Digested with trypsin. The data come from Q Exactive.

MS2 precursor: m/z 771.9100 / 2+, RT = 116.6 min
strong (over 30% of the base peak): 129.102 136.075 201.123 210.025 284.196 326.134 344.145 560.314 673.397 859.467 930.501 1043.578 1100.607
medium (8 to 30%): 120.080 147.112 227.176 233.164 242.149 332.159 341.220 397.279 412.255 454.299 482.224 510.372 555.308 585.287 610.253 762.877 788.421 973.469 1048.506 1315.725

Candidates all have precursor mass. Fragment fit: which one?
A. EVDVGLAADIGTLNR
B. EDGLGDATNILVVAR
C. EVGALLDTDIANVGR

Answer: A

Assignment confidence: 99%
Peak identities: 201.123 = a2, 242.149 = int(GLA), 326.134 = b3-H2O, 341.220 = int(VGLA), 344.145 = b3, 482.224 = b5-H2O, 560.314 = y5, 673.397 = y6, 788.421 = y7, 859.467 = y8, 930.501 = y9, 1043.578 = y10, 1100.607 = y11